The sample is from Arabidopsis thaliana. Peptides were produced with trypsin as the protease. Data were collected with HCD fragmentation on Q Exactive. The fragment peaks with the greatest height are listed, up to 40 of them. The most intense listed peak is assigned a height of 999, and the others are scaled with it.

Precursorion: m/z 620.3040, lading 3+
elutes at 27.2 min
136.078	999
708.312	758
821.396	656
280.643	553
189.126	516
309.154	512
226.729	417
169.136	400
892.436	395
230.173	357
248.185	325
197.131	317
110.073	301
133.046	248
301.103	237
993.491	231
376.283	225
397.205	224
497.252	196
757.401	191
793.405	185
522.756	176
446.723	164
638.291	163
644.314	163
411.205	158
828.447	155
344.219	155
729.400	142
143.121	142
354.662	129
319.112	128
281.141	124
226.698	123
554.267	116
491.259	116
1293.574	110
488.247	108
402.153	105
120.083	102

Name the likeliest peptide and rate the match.
[+229.1629]-NM[+15.9949]C[+57.0215]GIATC[+57.0215]ASYPVVA
How sure: near certain, 99%
Runners-up: n/a

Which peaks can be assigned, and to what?
133.046 immonium C(cam)
136.078 immonium Y
189.126 y2
230.173 tag ion
301.103 int(C[+57.0215]AS-18)
319.112 int(C[+57.0215]AS)
344.219 b1
491.259 b2
644.314 b4-64
708.312 b4
757.401 b5-64
793.405 a5
821.396 b5
828.447 b6-64
892.436 b6
993.491 b7
1293.574 b10-18

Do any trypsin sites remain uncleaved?
No, none.

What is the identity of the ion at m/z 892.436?
m/z 892.436 represents b6, namely the first 6 residues (NMCGIA), charge 1+.